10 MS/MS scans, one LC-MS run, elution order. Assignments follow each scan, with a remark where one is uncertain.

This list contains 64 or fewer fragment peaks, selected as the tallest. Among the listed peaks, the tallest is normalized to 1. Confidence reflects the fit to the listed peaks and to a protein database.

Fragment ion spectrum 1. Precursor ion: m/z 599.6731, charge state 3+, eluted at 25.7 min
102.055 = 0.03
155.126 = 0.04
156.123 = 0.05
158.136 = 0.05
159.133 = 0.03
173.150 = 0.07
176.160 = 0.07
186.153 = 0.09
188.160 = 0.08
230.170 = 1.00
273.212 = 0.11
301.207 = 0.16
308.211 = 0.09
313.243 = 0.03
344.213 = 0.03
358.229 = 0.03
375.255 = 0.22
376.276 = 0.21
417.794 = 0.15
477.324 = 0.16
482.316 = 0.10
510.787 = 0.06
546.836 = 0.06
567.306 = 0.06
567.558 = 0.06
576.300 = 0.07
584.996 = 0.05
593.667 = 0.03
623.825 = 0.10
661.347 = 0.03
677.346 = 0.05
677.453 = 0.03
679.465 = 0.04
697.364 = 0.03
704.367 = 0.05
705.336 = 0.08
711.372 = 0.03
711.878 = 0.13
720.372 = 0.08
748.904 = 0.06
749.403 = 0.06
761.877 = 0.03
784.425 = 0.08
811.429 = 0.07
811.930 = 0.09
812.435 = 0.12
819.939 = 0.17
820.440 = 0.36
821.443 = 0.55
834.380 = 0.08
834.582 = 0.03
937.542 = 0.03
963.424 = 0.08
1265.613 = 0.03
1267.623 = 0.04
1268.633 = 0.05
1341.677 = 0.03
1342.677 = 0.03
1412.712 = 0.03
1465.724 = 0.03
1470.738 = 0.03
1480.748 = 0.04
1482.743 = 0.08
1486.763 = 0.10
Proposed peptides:
#1 (tmt)-AGW(diox)EEEK(tmt)TK(tmt) [90%]
Backbone bonds with an ion: 8 of 8
Order not fixed by the main ion series: none
Assigned peaks:
230.170: intact tag
376.276: y1
477.324: y2
301.207: b1
417.794: y3^2
711.878: y7-NH3^2
273.212: a1
482.316: y4^2
963.424: b6
705.336: b4
834.380: b5
576.300: b3
749.403: y8^2 isotope
546.836: y5^2
748.904: y8^2
677.346: a4
358.229: b2
711.372: b8^2
102.055: immonium E
834.582: y3
593.667: parent-H2O^3

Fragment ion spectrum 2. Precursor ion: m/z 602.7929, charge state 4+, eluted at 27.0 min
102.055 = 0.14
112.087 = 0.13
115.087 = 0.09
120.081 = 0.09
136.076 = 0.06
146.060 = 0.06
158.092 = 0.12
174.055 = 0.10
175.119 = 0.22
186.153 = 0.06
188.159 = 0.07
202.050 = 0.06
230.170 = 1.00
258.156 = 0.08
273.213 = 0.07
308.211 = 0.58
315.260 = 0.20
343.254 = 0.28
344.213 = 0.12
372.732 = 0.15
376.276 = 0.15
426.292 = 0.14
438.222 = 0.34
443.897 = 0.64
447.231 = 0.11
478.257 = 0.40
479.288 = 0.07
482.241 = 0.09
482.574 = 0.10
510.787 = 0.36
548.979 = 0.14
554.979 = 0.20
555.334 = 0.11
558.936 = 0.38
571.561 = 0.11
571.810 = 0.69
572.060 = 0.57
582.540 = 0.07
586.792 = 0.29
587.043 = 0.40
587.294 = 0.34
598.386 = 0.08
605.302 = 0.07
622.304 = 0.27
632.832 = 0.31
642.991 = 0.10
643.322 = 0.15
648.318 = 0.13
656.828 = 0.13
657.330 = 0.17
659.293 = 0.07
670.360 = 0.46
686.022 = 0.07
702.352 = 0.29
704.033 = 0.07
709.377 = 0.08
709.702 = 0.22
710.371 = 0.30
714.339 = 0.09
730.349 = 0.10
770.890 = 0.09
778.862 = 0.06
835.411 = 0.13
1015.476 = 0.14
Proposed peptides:
#1 (tmt)-LM(ox)EDTEDW(diox)RPRPGTGQSR [85%]
#2 none of these [15%]
Backbone bonds with an ion: 10 of 17
Order not fixed by the main ion series: M2-D4, W8-R9, P10-R11, G13-T14, G15-S17
Assigned peaks:
230.170: intact tag
443.897: y11^3
670.360: b4-CH4SO
587.043: parent-CH4SO^4 isotope
478.257: y9^2
558.936: y14^3
587.294: y6-H2O
702.352: y7
586.792: parent-CH4SO^4
343.254: b1
175.119: y1
315.260: a1
657.330: y11-NH3^2 isotope
1015.476: b7-CH4SO
426.292: b2-CH4SO
102.055: immonium E
656.828: y11-NH3^2
112.087: immonium R-NH3
835.411: b5
158.092: y1-NH3
447.231: y4
555.334: b3-CH4SO
482.574: y12^3 isotope
482.241: y12^3
714.339: y12-NH3^2
605.302: y6
778.862: y13-NH3^2

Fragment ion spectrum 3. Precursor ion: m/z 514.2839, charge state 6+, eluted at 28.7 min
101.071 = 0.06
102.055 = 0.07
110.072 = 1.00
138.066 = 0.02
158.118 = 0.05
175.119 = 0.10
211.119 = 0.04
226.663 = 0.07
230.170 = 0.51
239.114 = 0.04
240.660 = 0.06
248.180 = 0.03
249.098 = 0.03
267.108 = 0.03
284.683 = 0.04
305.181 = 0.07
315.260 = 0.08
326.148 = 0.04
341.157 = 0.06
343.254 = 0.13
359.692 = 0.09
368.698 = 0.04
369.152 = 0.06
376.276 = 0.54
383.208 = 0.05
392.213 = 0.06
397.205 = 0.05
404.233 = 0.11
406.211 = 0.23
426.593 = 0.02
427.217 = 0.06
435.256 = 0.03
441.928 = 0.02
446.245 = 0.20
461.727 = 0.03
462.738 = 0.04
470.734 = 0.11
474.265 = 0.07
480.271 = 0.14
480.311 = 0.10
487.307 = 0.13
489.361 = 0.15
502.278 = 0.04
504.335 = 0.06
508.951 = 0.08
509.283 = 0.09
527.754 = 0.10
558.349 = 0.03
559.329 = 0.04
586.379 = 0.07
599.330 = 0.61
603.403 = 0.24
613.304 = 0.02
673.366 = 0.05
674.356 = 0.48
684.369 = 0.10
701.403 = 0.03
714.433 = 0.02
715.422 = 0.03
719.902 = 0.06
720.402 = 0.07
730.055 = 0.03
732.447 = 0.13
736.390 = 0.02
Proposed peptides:
#1 (tmt)-IHEEDK(tmt)IDVQGGRDHLSDAQK(tmt) with an M+3 precursor [98%]
Backbone bonds with an ion: 11 of 20
Order not fixed by the main ion series: E4-D5, V9-D14, L16-A19
Assigned peaks:
110.072: immonium H
376.276: y1
230.170: intact tag
480.271: b8^3
343.254: b1
487.307: y2-NH3
404.233: b6^3
684.369: b14^3
480.311: b2
315.260: a1
720.402: b8^2 isotope
305.181: b3^2
102.055: immonium E
586.379: int(DK(tmt)I)
240.660: b2^2
504.335: y2
427.217: b5^2
719.902: b8^2
101.071: immonium Q
673.366: y4-NH3
701.403: int(DK(tmt)ID)
730.055: b15^3
715.422: int(EDK(tmt)I)
558.349: y3-NH3
441.928: b7^3

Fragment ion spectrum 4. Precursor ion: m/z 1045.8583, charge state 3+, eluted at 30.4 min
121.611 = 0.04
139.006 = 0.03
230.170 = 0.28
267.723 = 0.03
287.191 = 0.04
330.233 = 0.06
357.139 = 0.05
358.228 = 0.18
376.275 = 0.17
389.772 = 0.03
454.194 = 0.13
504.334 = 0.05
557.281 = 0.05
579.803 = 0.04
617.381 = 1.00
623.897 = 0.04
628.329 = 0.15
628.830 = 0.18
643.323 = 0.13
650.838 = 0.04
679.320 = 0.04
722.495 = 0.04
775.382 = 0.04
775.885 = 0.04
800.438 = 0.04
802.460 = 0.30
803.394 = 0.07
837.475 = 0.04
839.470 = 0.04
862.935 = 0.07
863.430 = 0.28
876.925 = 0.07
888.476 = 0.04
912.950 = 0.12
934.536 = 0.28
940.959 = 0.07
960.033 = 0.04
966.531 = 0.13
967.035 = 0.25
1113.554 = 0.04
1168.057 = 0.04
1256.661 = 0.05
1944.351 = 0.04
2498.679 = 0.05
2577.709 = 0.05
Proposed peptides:
#1 (tmt)-GAP(ox)GDRGEAGPP(ox)GPAGFAGPP(ox)GADGQP(ox)GAK(tmt) [35%]
#2 none of these [65%]
Assigned peaks:
617.381: y4
802.460: y6
230.170: intact tag
358.228: b2
628.830: y11^2 isotope
376.275: y1
628.329: y11^2
643.323: b5
454.194: int(PP(ox)GAD)
940.959: b19^2
803.394: b16^2
876.925: b17^2
330.233: a2
557.281: b10^2
504.334: y3
357.139: int(AP(ox)GD)
579.803: y10^2
1113.554: b10
287.191: b1

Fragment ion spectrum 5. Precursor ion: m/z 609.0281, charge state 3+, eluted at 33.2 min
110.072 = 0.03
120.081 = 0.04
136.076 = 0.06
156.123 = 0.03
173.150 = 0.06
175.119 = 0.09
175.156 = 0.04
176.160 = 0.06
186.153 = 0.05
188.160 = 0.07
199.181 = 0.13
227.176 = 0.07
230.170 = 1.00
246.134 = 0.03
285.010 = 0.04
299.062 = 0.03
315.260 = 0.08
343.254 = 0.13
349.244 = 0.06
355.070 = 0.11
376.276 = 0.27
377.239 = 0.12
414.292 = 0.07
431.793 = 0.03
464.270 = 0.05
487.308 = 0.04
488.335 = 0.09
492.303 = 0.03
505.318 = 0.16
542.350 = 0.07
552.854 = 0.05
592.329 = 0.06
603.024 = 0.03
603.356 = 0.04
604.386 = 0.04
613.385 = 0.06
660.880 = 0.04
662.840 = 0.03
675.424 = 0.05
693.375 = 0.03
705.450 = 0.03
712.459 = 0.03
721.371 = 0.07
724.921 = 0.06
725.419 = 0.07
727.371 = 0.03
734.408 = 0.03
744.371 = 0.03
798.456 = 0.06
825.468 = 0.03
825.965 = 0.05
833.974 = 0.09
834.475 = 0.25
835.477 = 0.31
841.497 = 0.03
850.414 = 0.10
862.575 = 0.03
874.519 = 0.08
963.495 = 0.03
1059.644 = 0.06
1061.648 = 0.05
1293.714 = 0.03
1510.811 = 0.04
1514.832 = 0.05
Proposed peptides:
#1 K(tmt)SM(ox)EELK(tmt)EK(tmt) [55%]
#2 (tmt)-KSM(ox)EELK(tmt)EK(tmt) [35%]
Localization is not certain.
Assigned peaks under the best match:
230.170: intact tag
376.276: y1
505.318: y2
850.414: b5
488.335: y4^2
725.419: b8^2
721.371: b4
592.329: b3
552.854: y5^2
487.308: y2-H2O
603.356: parent-NH3^3
660.880: b7^2
734.408: y8^2
693.375: a4
603.024: parent-H2O^3
431.793: y3^2
963.495: b6
862.575: y3

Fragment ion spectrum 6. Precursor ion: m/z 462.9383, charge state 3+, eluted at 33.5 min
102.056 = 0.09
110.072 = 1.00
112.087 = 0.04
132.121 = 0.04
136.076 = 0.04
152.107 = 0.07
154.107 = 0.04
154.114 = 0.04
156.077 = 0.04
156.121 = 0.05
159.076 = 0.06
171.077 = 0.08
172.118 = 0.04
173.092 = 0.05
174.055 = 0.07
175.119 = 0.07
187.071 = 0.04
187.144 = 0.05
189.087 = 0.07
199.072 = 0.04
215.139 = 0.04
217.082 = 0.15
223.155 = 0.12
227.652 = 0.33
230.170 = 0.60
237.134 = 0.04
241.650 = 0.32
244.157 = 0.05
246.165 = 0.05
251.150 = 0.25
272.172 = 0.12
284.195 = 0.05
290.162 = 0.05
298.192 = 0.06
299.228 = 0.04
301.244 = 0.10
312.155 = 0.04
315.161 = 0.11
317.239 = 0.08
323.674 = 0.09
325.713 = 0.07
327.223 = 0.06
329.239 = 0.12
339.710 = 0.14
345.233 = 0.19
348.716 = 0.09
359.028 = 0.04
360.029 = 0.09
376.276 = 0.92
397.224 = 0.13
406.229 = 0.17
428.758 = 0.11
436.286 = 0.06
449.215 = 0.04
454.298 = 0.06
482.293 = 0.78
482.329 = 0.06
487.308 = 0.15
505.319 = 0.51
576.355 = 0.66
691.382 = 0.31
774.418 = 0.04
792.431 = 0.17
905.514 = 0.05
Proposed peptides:
#1 (tmt)-VH(ox)LTDAEK(tmt) [75%]
#2 none of these [25%]
Assigned peaks:
110.072: immonium H
376.276: y1
482.293: b2
576.355: y3
230.170: intact tag
505.319: y2
241.650: b2^2
691.382: y4
406.229: b5^2
792.431: y5
217.082: int(TD)
487.308: y2-H2O
339.710: b4-H2O^2
397.224: b5-H2O^2
329.239: b1
301.244: a1
348.716: b4^2
102.056: immonium E
189.087: int(TD-CO)
298.192: b3^2
454.298: a2
159.076: int(DA-CO)
244.157: y2-H2O^2
905.514: y6
187.144: int(LT-CO)
199.072: int(TD-H2O)
774.418: y5-H2O
187.071: int(DA)
215.139: int(LT)

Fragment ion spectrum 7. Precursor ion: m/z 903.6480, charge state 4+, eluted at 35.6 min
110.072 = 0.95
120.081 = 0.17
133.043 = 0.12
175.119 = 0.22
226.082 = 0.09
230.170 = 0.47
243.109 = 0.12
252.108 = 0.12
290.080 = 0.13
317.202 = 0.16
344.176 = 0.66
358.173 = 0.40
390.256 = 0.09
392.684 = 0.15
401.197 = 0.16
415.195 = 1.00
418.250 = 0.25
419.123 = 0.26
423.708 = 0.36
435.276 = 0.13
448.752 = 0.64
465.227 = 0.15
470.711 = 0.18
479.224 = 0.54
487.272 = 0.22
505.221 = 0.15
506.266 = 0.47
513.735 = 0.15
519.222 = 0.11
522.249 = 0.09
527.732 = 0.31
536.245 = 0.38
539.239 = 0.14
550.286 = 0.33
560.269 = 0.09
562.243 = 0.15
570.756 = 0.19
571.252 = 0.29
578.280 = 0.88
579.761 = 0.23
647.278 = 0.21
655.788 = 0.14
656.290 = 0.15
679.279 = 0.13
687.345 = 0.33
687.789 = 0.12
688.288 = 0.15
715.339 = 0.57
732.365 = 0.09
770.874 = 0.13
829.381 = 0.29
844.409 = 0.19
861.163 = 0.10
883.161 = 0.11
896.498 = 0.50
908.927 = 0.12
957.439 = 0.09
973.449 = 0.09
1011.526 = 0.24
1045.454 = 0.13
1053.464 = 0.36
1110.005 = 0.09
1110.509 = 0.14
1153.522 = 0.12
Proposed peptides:
#1 (tmt)-STC(cam)HNQNSM(ox)SIC(cam)EEFSQQADDK(tmt)GC(cam)FR with an M+1 precursor [85%]
#2 none of these [15%]
Backbone bonds with an ion: 19 of 25
Order not fixed by the main ion series: S16-D20, G23-F25
Assigned peaks:
415.195: b5^2
110.072: immonium H
578.280: b3
448.752: y5^2
715.339: b4
479.224: b6^2
896.498: y5
230.170: intact tag
506.266: y6^2
358.173: b4^2
536.245: b7^2
1053.464: y15^2
687.345: a4
550.286: a3
527.732: b7-NH3^2
829.381: b5
571.252: b8-NH3^2
419.123: int(C(cam)EE)
418.250: b2
1011.526: y6
579.761: b8^2
175.119: y1
570.756: b8-H2O^2
844.409: y12^2
470.711: b6-NH3^2
120.081: immonium F
317.202: b1
688.288: b10-NH3^2
539.239: y4
1110.509: y16^2 isotope
770.874: y11^2
290.080: int(C(cam)E)
243.109: int(NQ)
687.789: b10-H2O^2
908.927: y13^2
133.043: immonium C(cam)
1153.522: y17^2
252.108: int(HN)
560.269: b3-H2O
1110.005: y16^2
957.439: b6
390.256: a2
973.449: y14^2

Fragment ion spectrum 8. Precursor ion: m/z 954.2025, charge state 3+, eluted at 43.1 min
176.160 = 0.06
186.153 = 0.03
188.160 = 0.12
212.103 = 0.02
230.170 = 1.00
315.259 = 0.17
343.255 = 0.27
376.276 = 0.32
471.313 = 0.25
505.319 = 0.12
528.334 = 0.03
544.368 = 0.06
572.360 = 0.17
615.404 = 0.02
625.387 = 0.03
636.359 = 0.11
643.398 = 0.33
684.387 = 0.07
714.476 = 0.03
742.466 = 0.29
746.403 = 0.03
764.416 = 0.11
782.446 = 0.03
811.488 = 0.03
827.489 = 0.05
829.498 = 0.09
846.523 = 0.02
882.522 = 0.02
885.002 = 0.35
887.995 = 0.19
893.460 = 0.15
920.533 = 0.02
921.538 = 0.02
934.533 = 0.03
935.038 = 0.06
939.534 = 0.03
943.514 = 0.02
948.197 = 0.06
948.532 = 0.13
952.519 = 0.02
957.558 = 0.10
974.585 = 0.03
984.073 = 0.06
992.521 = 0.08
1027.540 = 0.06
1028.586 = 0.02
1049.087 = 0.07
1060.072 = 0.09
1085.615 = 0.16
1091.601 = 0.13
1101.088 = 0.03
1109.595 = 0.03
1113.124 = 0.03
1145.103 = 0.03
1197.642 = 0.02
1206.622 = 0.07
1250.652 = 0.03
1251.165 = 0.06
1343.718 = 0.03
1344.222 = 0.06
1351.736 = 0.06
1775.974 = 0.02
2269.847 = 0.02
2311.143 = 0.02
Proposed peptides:
#1 (tmt)-LQTAVSQQPNK(tmt)DVVEQMEK(tmt) with an M+1 precursor [99%]
Backbone bonds with an ion: 17 of 18
Order not fixed by the main ion series: P9-N10
Assigned peaks:
230.170: intact tag
885.002: b12^2
643.398: b4
376.276: y1
742.466: b5
343.255: b1
471.313: b2
887.995: y11^2
572.360: b3
315.259: a1
1085.615: b8
893.460: y5
948.532: parent-NH3^3 isotope
1091.601: y7
505.319: y2
764.416: y4
636.359: y3
957.558: b7
829.498: b6
992.521: y6
1206.622: y8
684.387: int(PNK(tmt)D)
544.368: a3
935.038: b13^2 isotope
984.073: b14^2
948.197: parent-NH3^3
827.489: b11^2
811.488: b6-H2O
714.476: a5
746.403: y4-H2O
934.533: b13^2
782.446: y9^2
625.387: b4-H2O
1250.652: y18-NH3^2
943.514: y12-NH3^2
615.404: a4
882.522: int(PNK(tmt)DVV)
212.103: int(PN)

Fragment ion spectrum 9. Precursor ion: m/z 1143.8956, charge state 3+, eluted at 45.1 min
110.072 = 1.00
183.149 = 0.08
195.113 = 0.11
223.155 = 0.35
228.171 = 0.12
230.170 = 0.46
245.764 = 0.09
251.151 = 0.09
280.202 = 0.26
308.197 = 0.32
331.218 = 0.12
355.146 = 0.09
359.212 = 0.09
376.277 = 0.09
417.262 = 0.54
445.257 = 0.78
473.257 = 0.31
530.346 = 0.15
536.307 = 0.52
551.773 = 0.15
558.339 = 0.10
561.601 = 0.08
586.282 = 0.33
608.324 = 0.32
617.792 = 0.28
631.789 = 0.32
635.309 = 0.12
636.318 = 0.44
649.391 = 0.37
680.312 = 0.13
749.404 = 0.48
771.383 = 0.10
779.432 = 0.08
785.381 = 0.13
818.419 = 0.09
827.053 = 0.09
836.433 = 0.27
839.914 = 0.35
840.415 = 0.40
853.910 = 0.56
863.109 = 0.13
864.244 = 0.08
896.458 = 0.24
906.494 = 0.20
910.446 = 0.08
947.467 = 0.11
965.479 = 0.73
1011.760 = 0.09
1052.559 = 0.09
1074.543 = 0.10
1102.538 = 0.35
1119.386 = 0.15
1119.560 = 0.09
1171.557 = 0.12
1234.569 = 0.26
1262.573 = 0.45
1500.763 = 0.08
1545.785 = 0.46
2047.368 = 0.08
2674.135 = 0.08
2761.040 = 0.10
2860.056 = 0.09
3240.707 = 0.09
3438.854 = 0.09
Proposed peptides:
#1 (tmt)-ENYLSEHC(cam)PPLHIP(ox)GSMSEVQELC(cam)K(tmt) with an M+1 precursor [70%]
#2 (tmt)-ENYLSEHC(cam)PPLHIPGSM(ox)SEVQELC(cam)K(tmt) with an M+1 precursor [30%]
Localization is not certain.
Assigned peaks under the best match:
110.072: immonium H
445.257: a2
965.479: b6
853.910: b12^2
536.307: y2
749.404: b4
230.170: intact tag
1262.573: b8
636.318: b3
649.391: y3
223.155: int(LH-CO)
1102.538: b7
631.789: b8^2
308.197: int(PPL)
608.324: a3
473.257: b2
836.433: b5
1234.569: a8
906.494: y5
551.773: b7^2
680.312: b9^2
785.381: b11^2
331.218: a1
195.113: int(PP)
947.467: b6-H2O
558.339: int(PPLHI)
1074.543: a7
359.212: b1
355.146: int(C(cam)PP)
376.277: y1
818.419: b5-H2O
251.151: int(LH)
910.446: b13^2

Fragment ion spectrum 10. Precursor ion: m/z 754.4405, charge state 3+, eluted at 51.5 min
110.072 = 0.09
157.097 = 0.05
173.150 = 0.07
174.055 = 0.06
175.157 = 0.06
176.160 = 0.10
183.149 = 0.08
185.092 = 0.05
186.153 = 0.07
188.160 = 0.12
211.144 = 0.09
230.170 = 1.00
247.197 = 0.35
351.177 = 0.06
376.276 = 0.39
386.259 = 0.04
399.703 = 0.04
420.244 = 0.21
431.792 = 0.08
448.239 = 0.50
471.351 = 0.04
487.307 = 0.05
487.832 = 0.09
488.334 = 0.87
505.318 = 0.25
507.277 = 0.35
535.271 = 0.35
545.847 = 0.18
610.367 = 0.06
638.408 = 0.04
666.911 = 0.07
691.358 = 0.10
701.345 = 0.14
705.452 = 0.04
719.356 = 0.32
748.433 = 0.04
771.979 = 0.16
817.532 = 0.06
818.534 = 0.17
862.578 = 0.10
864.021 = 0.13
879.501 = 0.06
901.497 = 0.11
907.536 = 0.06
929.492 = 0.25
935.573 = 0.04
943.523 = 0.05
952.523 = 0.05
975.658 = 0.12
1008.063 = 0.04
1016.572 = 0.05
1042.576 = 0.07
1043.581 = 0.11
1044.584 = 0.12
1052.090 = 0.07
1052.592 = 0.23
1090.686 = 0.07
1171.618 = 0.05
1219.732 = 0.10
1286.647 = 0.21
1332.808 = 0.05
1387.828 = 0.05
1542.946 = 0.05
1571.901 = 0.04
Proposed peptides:
#1 (tmt)-W(diox)SPSPLIEDLK(tmt)EK(tmt) [90%]
Backbone bonds with an ion: 10 of 12
Order not fixed by the main ion series: P3-S4, P5-L6
Assigned peaks:
230.170: intact tag
488.334: y4^2
448.239: b1
376.276: y1
507.277: a2
535.271: b2
719.356: b4
505.318: y2
929.492: b6
420.244: a1
1286.647: b9
545.847: y5^2
771.979: y9^2
701.345: b4-H2O
864.021: y11^2
975.658: y4
901.497: a6
691.358: a4
862.578: y3
1219.732: y6
211.144: int(PL)
183.149: int(PL-CO)
431.792: y3^2
1090.686: y5
666.911: y7^2
1042.576: b7
907.536: y12^2
610.367: y6^2
487.307: y2-H2O
943.523: b12^2
157.097: int(SP-CO)
1332.808: y7
1171.618: b8
185.092: int(SP)
1542.946: y9
471.351: int(LK(tmt))
748.433: parent-H2O^3

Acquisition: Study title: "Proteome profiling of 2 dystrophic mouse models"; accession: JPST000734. Sample source (organism): Mus musculus. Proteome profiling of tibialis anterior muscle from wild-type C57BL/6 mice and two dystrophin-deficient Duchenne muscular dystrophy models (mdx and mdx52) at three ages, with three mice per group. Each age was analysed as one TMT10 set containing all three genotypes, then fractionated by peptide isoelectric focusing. Muscle cryosections lysed in SDS, filter-aided digestion with trypsin, TMT10plex labelling, IPG-IEF pH 3.7-4.9 peptide fractionation; nanoLC C18 with DMSO/formic acid gradient, Q Exactive data-dependent top-5 HCD. Sample details: strain: C57BL/6 background; material: tibialis anterior muscle; health: mixed: healthy and Duchenne muscular dystrophy models; multiplexed genotypes: wild type, mdx, mdx52 (3 mice each); fraction: IEF fraction 72. Protease: trypsin. MS/MS on Q Exactive, fragmentation by HCD.